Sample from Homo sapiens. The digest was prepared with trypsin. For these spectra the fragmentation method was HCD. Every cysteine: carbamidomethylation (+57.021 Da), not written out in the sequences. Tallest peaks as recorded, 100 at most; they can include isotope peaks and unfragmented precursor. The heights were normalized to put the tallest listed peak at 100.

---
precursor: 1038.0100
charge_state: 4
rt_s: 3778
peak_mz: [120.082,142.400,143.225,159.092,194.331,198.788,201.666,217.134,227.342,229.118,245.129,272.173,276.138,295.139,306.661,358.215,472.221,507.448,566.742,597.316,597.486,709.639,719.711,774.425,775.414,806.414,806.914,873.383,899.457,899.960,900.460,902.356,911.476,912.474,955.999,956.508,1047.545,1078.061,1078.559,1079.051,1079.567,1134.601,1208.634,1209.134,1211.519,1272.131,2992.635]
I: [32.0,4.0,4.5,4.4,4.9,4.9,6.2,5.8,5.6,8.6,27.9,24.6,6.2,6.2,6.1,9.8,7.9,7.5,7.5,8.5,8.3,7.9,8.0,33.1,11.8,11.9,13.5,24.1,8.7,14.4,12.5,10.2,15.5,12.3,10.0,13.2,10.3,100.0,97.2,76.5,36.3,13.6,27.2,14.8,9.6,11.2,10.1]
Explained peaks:
mz,ion
272.173,y2
774.425,y6
911.476,y7
806.414,y14^2+
899.457,y15^2+
955.999,y16^2+
1078.061,y18^2+
1134.601,y19^2+
873.383,b9
217.134,int. PF-CO
229.118,int. LD
245.129,int. PF
276.138,int. FQ
358.215,int. FLP
472.221,int. WGLD
120.082,immonium F
159.092,immonium W
806.914,y14^2+ 13C
899.960,y15^2+ 13C
900.460,y15^2+ 13C2
912.474,y7 13C
956.508,y16^2+ 13C
1078.559,y18^2+ 13C
1079.051,y18^2+ 13C2
Best candidate: M(ox)EPAGSQGVWGLDDFQFLPFIWGSSQLIDHPYLEPR
Estimated probability: 0.90
Alternatives: none
Mods: oxidation on M1 | Theoretical neutral mass: 4147.9778 Da | Error: +8.0 ppm | Intensity explained: 72% | Cleavages seen: 9 of 35 | Protein: Serine/threonine-protein phosphatase 2A activator (PTPA, Q15257) | Location: 236-271 | Species: Homo sapiens | Order not fixed by the main ion series: M1-V9, W10-F17, P19-F20, G23-D29, P31-E34, P35-R36